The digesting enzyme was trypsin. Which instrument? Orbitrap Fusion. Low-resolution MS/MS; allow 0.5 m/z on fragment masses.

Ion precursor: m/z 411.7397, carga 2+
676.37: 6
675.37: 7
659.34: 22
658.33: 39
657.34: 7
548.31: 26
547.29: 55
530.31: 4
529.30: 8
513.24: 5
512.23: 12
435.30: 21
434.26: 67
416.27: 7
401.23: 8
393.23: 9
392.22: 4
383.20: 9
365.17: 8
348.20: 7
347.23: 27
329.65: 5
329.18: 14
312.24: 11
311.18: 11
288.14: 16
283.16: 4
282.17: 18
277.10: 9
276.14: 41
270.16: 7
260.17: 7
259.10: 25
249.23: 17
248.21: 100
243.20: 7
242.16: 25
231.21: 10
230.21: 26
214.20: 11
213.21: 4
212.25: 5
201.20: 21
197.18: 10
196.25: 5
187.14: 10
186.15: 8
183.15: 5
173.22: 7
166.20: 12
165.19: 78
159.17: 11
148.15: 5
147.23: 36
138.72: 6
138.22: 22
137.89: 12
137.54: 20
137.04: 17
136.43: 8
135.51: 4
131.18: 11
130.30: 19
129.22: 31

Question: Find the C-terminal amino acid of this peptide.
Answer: Lysine, written K.

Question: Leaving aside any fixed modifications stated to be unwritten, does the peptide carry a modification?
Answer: No.

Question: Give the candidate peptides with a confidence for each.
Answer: FQISVTK, probability 99%

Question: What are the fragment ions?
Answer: 147.23 (y_1) | 248.21 (y_2) | 259.10 (b_2-17) | 276.14 (b_2) | 329.18 (y_3-18 or y_6-18^2+) | 347.23 (y_3) | 416.27 (y_4-18) | 434.26 (y_4) | 435.30 (y_4 isotope) | 529.30 (y_5-18) | 547.29 (y_5) | 548.31 (y_5 isotope) | 657.34 (y_6-18) | 658.33 (b_6-18) | 675.37 (y_6) | 676.37 (b_6)